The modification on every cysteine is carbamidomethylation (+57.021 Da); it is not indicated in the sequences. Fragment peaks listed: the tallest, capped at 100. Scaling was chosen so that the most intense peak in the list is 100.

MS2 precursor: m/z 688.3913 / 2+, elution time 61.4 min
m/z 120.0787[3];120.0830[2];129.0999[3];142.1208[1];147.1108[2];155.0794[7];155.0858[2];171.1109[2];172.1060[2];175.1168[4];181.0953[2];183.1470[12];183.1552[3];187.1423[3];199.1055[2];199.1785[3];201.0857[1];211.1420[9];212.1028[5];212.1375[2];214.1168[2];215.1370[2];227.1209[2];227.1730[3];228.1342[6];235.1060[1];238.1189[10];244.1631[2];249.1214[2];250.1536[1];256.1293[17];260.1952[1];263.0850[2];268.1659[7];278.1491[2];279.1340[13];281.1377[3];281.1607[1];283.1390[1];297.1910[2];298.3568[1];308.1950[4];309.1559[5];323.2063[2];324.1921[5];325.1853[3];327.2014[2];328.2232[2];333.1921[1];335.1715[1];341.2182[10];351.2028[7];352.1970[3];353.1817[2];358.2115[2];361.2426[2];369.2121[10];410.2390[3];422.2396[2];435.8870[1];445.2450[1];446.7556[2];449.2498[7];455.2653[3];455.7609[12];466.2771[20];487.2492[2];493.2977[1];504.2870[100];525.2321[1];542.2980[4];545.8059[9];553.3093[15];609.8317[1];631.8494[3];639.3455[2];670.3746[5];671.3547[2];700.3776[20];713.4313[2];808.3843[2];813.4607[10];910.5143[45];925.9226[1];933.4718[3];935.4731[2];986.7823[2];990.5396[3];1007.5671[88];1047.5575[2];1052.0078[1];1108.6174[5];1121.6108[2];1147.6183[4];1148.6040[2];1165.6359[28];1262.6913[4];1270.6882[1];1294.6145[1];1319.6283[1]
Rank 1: LPGTPPLFSPPPR 99%
Chemical formula: C66H102N16O16
Error: +1.5 ppm
Bonds covered: 10 of 12
Taxon: Homo sapiens
Precursor neutral mass: 1374.768 Da
Assigned peaks: 504.29 y9^2+, 1165.64 y11, 466.28 y4, 700.38 y6, 256.13 internal PGT, 553.31 y5, 183.15 a2, 455.76 y8^2+, 369.21 b4, 238.12 internal PGT-18, 341.22 a4, 813.46 y7, 211.14 b2, 545.81 y10-18^2+, 268.17 b3, 351.20 b4-18, 449.25 y4-17, 1108.62 y10, 1262.69 y12, 542.30 internal PPLFS, 175.12 y1, 1147.62 y11-18, 308.20 internal PPL, 455.27 internal PPLF, 631.85 y12^2+, 990.54 y9-17, 120.08 Imm-F, 352.20 y3-17, 353.18 internal PGTP, 1148.60 y11-17, 639.35 internal PPLFSP, 358.21 internal PLF, 446.76 y8-18^2+, 235.11 internal FS, 250.15 b3-18, 445.25 internal PLFS

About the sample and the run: The sample derives from Homo sapiens. Experimental condition: clinical group: histologically normal; time: adult; material: CD8+ T cells; extract: basic reversed-phase peptide fractionation; method: basic reversed-phase fractionation, LTQ Orbitrap Elite; fraction: 03. The protease used was trypsin. Spectra were acquired by HCD fragmentation.